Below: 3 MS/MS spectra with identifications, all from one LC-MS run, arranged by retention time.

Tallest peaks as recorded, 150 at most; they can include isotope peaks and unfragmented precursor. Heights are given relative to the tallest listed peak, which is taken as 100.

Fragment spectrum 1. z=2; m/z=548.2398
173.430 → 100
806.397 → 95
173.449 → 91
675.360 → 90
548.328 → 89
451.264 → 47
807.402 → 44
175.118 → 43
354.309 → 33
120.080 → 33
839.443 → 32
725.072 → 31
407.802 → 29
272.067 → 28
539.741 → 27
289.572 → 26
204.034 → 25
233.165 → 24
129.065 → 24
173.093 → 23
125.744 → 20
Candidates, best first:
#1 EC(+57.02)MSHYLR (confidence 98%)
Cleavages seen: 4 of 7 | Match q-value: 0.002
Peaks accounted for:
- y6, 806.40
- y5, 675.36
- y3, 451.26
- y6+i, 807.40
- y1, 175.12
- b2-H2O, 272.07

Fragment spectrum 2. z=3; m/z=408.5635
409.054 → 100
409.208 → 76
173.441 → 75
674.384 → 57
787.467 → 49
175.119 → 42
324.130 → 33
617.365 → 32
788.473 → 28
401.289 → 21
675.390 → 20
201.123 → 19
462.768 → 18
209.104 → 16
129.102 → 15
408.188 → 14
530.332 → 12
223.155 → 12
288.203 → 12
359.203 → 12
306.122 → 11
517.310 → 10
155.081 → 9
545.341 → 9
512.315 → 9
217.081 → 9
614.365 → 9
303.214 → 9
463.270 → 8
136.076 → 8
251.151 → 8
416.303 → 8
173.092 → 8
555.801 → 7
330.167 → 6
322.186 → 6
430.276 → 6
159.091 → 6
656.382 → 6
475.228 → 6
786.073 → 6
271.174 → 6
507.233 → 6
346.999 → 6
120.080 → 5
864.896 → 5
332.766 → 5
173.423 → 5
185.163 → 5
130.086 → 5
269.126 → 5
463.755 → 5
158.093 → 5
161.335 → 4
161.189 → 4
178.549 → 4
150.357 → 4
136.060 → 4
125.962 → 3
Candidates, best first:
#1 LDAHIEELKR (confidence 99%)
Cleavages seen: 8 of 9 | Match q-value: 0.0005 | Source protein: Centrosomal protein of 63 kDa (Cep63, Q3UPP8)
Peaks accounted for:
- y5, 674.38
- y6, 787.47
- y1, 175.12
- internal DAH, 324.13
- y6+i, 788.47
- y5+i, 675.39
- a2, 201.12
- y7(2+), 462.77
- y4, 545.34
- y2, 303.21
- y7(2+)+i, 463.27
- y3, 416.30
- y9(2+), 555.80
- internal AHI, 322.19
- y1-NH3, 158.09

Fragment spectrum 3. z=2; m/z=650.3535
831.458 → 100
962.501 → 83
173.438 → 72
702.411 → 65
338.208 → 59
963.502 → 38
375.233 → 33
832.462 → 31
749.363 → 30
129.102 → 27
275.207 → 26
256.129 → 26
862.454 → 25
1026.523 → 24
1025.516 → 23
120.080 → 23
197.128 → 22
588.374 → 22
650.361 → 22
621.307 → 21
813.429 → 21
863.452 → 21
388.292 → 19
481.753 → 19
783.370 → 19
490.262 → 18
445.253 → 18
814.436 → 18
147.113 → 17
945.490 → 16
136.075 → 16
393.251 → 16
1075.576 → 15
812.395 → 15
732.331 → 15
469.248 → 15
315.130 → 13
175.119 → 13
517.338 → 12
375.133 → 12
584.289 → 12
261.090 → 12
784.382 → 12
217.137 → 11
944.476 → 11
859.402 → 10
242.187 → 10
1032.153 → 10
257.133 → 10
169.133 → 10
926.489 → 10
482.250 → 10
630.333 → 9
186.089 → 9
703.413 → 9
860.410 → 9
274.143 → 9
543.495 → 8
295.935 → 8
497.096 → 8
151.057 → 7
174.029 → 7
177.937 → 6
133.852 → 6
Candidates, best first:
#1 (-17.03)-QILMENAELKK (confidence 99%)
Cleavages seen: 9 of 10 | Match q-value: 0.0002 | Source protein: Afadin- and alpha-actinin-binding protein (Ssx2ip, Q8VC66)
Peaks accounted for:
- y7, 831.46
- y8, 962.50
- y6, 702.41
- b3, 338.21
- y8+i, 963.50
- y7+i, 832.46
- y1-H2O, 129.10
- y2, 275.21
- a2, 197.13
- y5, 588.37
- y3, 388.29
- y8(2+), 481.75
- b7, 783.37
- y1, 147.11
- y9, 1075.58
- b4, 469.25
- internal ENA, 315.13
- y4, 517.34
- internal MEN, 375.13
- internal ME, 261.09
- y8-H2O, 944.48
- internal LK, 242.19
- internal NA, 186.09
- y6+i, 703.41

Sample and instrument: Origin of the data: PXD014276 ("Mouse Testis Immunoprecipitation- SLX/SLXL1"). The sample analysed here came from Mus musculus. Conditions of this sample: material: testis lysate; treatment: SLX/SLXL1 antibody immunoprecipitation. Digest: trypsin. The method of fragmentation was HCD.